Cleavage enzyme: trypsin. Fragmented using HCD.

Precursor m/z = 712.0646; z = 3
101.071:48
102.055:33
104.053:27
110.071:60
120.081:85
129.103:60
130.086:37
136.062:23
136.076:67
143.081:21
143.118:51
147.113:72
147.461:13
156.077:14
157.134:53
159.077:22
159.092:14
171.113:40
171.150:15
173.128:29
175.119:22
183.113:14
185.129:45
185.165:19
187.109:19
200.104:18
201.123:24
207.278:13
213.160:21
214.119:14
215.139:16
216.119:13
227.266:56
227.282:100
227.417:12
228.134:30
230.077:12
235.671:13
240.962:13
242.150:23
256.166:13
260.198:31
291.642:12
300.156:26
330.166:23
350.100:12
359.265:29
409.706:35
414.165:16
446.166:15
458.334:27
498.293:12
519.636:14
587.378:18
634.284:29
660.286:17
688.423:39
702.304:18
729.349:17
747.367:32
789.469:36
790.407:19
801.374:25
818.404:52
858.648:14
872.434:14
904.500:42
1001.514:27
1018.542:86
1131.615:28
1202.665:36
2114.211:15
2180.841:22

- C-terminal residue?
  Lysine (K).

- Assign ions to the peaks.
  y1 +K at 147.113, y2 +I at 260.198, y3 +V at 359.265, y4 +V at 458.334, y5 +E at 587.378, y6 +T at 688.423, y7 +T at 789.469, y8 +D at 904.500, y9 +N at 1018.542, y10 +L at 1131.615, y11 +A at 1202.665, b2 +VA at 171.113, b3 +E at 300.156, y1-H2O at 129.103, y1-NH3 at 130.086, y9-NH3 at 1001.514, a2 at 143.118, int. TEV at 330.166, imm(E) at 102.055, imm(Y) at 136.076

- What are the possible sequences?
  VAESGYIVIALNDTTEVVIK - high, 99%

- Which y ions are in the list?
  y1, y2, y3, y4, y5, y6, y7, y8, y9, y10 and y11.

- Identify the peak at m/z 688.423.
  The signal at m/z 688.423 corresponds to y6, namely the last 6 residues (TEVVIK), charge 1+.

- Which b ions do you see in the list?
  b2 and b3.